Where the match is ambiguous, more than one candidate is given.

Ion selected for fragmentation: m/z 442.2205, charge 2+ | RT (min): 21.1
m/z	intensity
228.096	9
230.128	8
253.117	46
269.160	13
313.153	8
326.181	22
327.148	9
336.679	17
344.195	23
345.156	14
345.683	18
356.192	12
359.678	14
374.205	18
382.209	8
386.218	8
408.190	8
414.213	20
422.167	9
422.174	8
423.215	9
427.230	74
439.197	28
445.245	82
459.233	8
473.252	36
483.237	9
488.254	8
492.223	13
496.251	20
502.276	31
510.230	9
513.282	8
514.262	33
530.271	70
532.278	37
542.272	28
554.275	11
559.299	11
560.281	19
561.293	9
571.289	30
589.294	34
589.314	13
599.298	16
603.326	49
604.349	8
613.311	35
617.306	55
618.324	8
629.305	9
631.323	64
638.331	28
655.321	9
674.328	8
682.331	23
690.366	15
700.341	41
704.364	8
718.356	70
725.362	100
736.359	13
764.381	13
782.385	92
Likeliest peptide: TGSKAWSF, probability 99%
Modifications: none | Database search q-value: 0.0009 | Measured neutral mass: 882.426 Da | Stretches of unproven order: none
Fragment matches: 253.117 (y2); 439.197 (y3); 510.230 (y4); 638.331 (y5); 725.362 (y6); 782.385 (y7); 374.205 (b4); 445.245 (b5); 631.323 (b6); 718.356 (b7); 359.678 (b7(2+)); 492.223 (y4-18); 764.381 (y7-18); 228.096 (b3-18); 356.192 (b4-18); 427.230 (b5-18); 613.311 (b6-18); 700.341 (b7-18); 603.326 (a6); 327.148 (internal-AWS-18); 344.195 (internal-GSKA); 345.156 (internal-AWS); 386.218 (internal-KAW); 473.252 (internal-SKAW)

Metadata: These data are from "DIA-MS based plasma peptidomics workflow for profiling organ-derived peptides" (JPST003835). Sample: Mus musculus. Was there a digestion step? No, the peptides were measured without protease treatment. The instrument was timsTOF HT.